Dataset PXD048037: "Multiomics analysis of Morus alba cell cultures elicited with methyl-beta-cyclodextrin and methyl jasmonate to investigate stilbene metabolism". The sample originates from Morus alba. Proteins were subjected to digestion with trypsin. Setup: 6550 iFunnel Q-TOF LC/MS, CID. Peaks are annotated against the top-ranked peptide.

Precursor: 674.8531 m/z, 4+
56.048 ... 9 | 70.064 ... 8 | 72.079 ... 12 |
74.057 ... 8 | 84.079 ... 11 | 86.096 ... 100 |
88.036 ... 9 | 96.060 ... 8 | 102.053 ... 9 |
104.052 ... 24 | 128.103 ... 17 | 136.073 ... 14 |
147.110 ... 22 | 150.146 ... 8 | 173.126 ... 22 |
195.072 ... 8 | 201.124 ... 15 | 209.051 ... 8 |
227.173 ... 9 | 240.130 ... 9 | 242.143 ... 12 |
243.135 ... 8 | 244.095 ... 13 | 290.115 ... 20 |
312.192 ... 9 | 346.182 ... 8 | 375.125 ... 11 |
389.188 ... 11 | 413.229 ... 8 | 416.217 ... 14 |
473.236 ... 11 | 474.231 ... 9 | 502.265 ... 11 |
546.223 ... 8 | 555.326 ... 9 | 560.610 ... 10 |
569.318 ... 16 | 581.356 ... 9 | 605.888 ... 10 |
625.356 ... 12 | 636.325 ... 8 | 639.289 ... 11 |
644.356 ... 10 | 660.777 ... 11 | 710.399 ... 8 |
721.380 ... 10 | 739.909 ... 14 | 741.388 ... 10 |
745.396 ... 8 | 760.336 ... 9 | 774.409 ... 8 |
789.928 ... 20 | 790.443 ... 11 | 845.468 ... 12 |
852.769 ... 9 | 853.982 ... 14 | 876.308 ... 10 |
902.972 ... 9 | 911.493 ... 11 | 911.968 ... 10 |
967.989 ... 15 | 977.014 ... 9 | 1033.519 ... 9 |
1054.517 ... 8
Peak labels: y6 644.356 | y11^2 625.356 | y14^2 +TEV 789.928 | y15^2 +Q 853.982 | y16^2 +D 911.493 | y17^2 +M 977.014 | b2 +VT 201.124 | b4 +GM 389.188 | b5 +L 502.265 | y15-NH3^2 845.468 | y16-NH3^2 902.972 | y17-H2O^2 967.989 | b3-H2O 240.130 | a2 173.126 | internal LE 243.135 | internal DQ 244.095 | internal TGM 290.115 | Imm-P 70.064 | Imm-V 72.079 | Imm-L/I 86.096 | Imm-M 104.052
Proposed peptide: VTGMLLEMDQTEVLHLLESPEALK [highly likely, 90%]
Mods: none
Molecular formula: C118H198N28O39S2
Matched intensity: 46%
Residues the ladder does not order: V1-T2, G3-M4, L6-E7, T11-V13, L14-E18, S19-K24